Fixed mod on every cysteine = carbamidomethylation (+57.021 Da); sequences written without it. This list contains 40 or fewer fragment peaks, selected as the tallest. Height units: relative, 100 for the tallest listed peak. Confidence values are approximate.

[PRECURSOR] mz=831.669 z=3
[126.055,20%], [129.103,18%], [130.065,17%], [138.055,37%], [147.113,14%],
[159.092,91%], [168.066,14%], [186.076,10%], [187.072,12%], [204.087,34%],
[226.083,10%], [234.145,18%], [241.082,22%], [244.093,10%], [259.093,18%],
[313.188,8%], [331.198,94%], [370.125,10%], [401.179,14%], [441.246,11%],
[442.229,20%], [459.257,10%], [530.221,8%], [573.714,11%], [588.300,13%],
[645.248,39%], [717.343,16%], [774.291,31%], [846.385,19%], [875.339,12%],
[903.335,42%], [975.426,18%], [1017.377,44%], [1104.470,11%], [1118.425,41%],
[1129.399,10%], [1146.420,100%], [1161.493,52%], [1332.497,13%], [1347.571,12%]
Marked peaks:
| m/z | ion |
|---|---|
| 147.11 | y1 |
| 234.15 | y2 |
| 331.20 | y3 |
| 459.26 | y4 |
| 588.30 | y5 |
| 717.34 | y6 |
| 846.39 | y7 |
| 975.43 | y8 |
| 1104.47 | y9 |
| 1161.49 | y10 |
| 1347.57 | y11 |
| 401.18 | b3 |
| 530.22 | b4 |
| 645.25 | b5 |
| 774.29 | b6 |
| 903.34 | b7 |
| 1017.38 | b8 |
| 1146.42 | b9 |
| 573.71 | b9^2 |
| 1332.50 | b10 |
| 129.10 | y1-18 |
| 313.19 | y3-18 |
| 441.25 | y4-18 |
| 442.23 | y4-17 |
| 1129.40 | b9-17 |
| 875.34 | a7 |
| 1118.43 | a9 |
| 187.07 | int. GE |
| 226.08 | int. EN-18 |
| 241.08 | int. EE-18 |
| 244.09 | int. EN |
| 259.09 | int. EE |
| 159.09 | imm W |
Rank 1: REDEDEENEWGEEEEEQPSK
Estimated confidence: 0.99
Close rivals: none close
Modifications: none
Formula: C100H145N27O48
Calculated monoisotopic mass: 2491.9735 Da
Source protein: Spliceosome associated factor 3, U4/U6 recycling protein (Sart3, Q9JLI8)
Observed mass: 2491.985 Da

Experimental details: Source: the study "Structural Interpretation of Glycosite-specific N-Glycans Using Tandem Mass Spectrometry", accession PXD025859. The sample: organism: Mus musculus; material: brain; treatment: untreated; extract: MAX glycopeptide enrichment. The peptides come from proteins digested with trypsin. Fragmentation by HCD; spectra measured on Orbitrap Fusion Lumos.